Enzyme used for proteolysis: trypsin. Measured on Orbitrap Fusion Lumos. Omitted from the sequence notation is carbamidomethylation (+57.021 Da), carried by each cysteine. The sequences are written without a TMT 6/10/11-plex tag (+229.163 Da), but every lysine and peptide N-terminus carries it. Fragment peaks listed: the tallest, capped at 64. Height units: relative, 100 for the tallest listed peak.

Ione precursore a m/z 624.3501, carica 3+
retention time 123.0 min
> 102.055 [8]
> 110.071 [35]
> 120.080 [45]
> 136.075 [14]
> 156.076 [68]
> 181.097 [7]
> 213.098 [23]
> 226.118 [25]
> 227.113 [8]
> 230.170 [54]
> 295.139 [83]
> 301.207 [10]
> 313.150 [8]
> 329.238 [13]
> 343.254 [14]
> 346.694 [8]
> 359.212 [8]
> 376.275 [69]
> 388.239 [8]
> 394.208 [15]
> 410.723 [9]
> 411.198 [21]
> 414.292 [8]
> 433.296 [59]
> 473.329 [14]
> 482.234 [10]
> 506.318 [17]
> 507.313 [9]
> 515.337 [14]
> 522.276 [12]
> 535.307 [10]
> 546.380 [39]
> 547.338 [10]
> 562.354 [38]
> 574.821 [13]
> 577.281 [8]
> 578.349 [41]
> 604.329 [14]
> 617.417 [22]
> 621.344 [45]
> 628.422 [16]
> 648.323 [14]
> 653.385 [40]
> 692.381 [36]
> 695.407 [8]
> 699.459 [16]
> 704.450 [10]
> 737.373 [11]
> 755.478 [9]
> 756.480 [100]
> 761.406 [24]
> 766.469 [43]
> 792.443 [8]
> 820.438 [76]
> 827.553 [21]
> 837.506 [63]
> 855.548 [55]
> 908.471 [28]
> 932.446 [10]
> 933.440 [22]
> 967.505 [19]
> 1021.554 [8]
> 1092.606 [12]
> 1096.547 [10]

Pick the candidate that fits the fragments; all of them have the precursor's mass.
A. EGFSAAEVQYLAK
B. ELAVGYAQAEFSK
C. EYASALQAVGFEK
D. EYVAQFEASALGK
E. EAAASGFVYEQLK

Candidate D.

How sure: confident, 99%
What each peak is: {"376.275": "y1", "433.296": "y2", "546.380": "y3", "617.417": "y4", "704.450": "y5", "359.212": "b1", "522.276": "b2", "621.344": "b3", "692.381": "b4", "820.438": "b5", "967.505": "b6", "1096.547": "b7", "792.443": "a5", "102.055": "imm(E)", "120.080": "imm(F)", "136.075": "imm(Y)", "230.170": "tag ion"}